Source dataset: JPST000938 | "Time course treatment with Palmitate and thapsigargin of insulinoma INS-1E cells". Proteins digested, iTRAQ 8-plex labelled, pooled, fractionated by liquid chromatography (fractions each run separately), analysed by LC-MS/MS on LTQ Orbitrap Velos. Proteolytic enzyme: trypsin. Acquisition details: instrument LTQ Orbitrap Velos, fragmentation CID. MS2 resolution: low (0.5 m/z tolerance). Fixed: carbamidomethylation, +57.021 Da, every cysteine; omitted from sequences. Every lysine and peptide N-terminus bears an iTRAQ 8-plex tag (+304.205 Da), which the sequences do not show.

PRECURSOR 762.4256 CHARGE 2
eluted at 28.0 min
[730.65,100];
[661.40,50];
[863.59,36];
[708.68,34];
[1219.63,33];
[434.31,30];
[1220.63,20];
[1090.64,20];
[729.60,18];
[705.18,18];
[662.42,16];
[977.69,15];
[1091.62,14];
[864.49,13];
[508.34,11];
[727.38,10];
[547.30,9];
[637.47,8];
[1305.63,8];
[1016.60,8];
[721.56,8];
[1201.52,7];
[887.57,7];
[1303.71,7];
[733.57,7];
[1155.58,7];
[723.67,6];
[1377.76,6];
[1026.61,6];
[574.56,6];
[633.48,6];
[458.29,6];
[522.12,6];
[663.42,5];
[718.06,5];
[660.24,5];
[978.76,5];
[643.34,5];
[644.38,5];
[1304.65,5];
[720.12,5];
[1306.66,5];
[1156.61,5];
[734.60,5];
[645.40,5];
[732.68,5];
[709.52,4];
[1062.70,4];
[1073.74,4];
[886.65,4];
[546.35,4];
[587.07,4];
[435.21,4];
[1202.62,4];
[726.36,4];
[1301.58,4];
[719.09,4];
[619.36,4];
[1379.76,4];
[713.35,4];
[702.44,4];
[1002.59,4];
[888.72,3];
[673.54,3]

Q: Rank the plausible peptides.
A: ELNPEEGK
Certainty: confident
Other candidates: nothing close

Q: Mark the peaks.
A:
* 661.40 = b3
* 863.59 = y5
* 434.31 = b1
* 1090.64 = y7
* 662.42 = b3+i
* 977.69 = y6
* 1091.62 = y7+i
* 864.49 = y5+i
* 508.34 = y2
* 547.30 = b2
* 637.47 = y3
* 1016.60 = b6
* 887.57 = b5
* 633.48 = a3
* 978.76 = y6+i
* 643.34 = b3-H2O
* 435.21 = b1+i
* 619.36 = y3-H2O
* 888.72 = b5+i

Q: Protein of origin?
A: Microtubule-actin cross-linking factor 1 (Macf1, D3ZHV2, Rattus norvegicus), residues 3891 to 3898.

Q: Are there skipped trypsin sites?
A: Count: 0.

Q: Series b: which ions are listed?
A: b1, b2, b3, b5 and b6.